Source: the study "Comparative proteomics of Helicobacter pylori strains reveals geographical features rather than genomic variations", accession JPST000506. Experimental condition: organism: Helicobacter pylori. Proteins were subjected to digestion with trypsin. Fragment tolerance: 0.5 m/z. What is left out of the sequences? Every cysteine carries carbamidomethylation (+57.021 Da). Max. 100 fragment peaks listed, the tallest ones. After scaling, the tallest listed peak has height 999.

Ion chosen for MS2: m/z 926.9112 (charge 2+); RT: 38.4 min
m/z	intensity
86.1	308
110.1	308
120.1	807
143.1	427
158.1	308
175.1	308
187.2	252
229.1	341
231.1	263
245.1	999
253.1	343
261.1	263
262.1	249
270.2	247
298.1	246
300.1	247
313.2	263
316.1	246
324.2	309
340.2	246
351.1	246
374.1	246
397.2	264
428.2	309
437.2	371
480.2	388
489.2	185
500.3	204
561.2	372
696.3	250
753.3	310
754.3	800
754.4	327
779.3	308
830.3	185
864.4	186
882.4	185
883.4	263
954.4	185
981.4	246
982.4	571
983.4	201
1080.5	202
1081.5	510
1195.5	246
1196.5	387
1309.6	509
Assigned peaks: y1 +R at 175.1, y3 +FD at 437.2, y6 +GMQ[Deamidated] at 754.3, y7 +E at 883.4, y8 +V at 982.4, y9 +V at 1081.5, y10 +D at 1196.5, y11 +L at 1309.6, b3 +GIE at 300.1, y1-17 at 158.1, b4-18 at 397.2, a2 at 143.1, immonium L/I at 86.1, immonium F at 120.1, y8+i at 983.4
Ranked matches:
1. GIEDELDVVEGMQ[Deamidated]FDR (confidence 55%)
2. GIEDELDVVEGMQFDR selected as M+1 (confidence 5%)
Either deamidation, or the instrument picked a heavier isotope.
Neutral mass: 1851.808 Da